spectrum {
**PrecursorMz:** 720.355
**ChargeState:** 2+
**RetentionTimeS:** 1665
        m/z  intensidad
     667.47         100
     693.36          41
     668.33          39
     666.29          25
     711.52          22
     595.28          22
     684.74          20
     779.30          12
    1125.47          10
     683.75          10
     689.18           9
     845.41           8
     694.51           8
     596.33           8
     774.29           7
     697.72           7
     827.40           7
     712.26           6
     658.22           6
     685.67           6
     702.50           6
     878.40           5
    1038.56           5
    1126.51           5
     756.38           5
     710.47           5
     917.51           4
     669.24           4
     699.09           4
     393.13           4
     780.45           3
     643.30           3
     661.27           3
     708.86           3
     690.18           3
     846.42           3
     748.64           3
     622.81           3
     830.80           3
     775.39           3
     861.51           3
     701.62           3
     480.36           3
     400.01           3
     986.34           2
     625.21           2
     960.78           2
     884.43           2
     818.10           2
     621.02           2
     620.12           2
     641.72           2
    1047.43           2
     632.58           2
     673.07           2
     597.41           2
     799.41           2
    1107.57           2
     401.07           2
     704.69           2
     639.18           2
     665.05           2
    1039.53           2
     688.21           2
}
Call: ASGVSC(cam)VIAN(deam)SFAR (0.99)
Mods: carbamidomethylation on C6 and deamidation on N10 | Chemical formula: C60H98N18O21S | Calculated mass: 1438.6875 Da | Bond coverage: 7 of 13 | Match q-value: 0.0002 | Observed mass: 1438.695 Da
Peak annotations: y(3) (393.13), y(5) (595.28), y(6) (666.29), y(7) (779.30), y(8) (878.40), y(10) (1125.47), y(13)²⁺ (684.74), b(7) (661.27), b(8) (774.29), b(9) (845.41), b(11) (1047.43), y(10)-H2O (1107.57), b(7)-H2O (643.30), b(8)-H2O (756.38), b(9)-H2O (827.40), parent-H2O²⁺ (711.52), y(5) M+1 (596.33), b(8) M+1 (775.39), y(7) M+1 (780.45), b(9) M+1 (846.42), y(10) M+1 (1126.51)

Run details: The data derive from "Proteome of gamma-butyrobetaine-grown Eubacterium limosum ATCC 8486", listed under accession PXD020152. Source organism: Eubacterium limosum. Cells lysed (RIPA, urea/thiourea), TCA precipitated, reduced, alkylated, trypsin digested; online 2D LC (high-pH C18 in 8 fractions, then low-pH C18) on Orbitrap Fusion, data-dependent MS/MS. Experimental condition: strain: ATCC 8486; genome: CP019962.1; material: cells; treatment: gamma-butyrobetaine as growth substrate; dose: 50 mM; medium: defined anaerobic low salt medium. Proteolytic enzyme: trypsin. Spectra were acquired on Orbitrap Fusion. Fragments were measured at unit resolution, so match them within 0.5 m/z.